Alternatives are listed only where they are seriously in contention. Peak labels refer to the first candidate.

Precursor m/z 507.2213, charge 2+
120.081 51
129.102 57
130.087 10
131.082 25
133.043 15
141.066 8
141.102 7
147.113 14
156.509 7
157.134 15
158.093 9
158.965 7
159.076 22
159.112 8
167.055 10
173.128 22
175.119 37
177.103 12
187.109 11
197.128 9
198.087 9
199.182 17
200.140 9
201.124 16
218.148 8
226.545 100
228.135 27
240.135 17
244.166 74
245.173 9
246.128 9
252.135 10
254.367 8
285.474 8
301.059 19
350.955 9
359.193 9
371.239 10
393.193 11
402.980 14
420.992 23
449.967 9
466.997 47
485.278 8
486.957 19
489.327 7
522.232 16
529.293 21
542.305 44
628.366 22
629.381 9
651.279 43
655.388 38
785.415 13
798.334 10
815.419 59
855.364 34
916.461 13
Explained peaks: {"imm F": 120.081, "a2": 131.082, "b2-H2O": 141.066, "y1-NH3": 158.093, "b2": 159.076, "y1": 175.119, "b3-H2O": 198.087, "y3": 393.193, "y4": 522.232, "y5": 651.279, "y6": 798.334, "y7": 855.364}
Assignment: ASGFEESMR (confidence 0.99)
Modifications: none
Molecular formula: C41H64N12O16S
Monoisotopic mass: 1012.4284 Da
Error: -0.3 ppm
Explained intensity: 23%
Precursor neutral mass: 1012.428 Da
Residues the ladder does not order: A1-S2, S7-M8

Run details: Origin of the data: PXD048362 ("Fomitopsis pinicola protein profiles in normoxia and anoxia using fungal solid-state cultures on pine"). Sample organism: Fomitopsis pinicola. Protein cleavage by trypsin. Acquired on Orbitrap Exploris 480.